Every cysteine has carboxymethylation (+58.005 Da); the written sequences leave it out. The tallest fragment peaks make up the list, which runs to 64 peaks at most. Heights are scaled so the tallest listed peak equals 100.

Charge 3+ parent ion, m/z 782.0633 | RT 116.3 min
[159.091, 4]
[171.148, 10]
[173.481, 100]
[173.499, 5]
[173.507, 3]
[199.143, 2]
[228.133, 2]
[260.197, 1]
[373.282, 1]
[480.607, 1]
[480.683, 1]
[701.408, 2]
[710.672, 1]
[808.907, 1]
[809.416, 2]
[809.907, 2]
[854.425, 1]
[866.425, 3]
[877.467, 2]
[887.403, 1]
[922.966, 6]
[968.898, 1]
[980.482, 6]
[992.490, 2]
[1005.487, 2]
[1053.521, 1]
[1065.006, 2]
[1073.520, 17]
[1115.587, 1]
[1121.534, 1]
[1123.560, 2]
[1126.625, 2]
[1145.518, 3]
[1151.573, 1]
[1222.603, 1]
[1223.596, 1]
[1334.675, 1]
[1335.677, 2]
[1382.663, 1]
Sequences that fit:
1. VVWDLDRPLEEDCTLELLK (confidence 99%)
Modified residues: only the fixed ones
Elemental formula: C104H166N24O35S
Error: +0.5 ppm
Bond coverage: 10 of 18
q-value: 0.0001
Precursor neutral mass: 2343.168 Da
Stretches of unproven order: R7-E10, C13-E16, L18-K19
Peak labels: 1073.520 y17^2+, 171.148 a2, 980.482 y16^2+, 922.966 y15^2+, 159.091 imm W, 866.425 y14^2+, 199.143 b2, 809.416 y13^2+ isotope, 992.490 y8, 1065.006 y17-NH3^2+, 1335.677 b11-H2O isotope, 877.467 y7, 808.907 y13^2+, 1121.534 y9, 373.282 y3, 1334.675 b11-H2O, 260.197 y2

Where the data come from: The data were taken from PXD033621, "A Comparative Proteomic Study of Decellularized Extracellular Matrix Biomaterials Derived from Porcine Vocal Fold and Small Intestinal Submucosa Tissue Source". The sample originates from Sus scrofa. The study compares the proteomes of decellularized extracellular matrix (dECM) biomaterials from two porcine tissue sources. Native vocal fold tissue, vocal fold dECM, and a commercial small intestinal submucosa dECM were each analysed in six runs. Recorded for this sample: material: vocal fold; treatment: native (not decellularized). Protease used: trypsin. Data were collected on Orbitrap Fusion.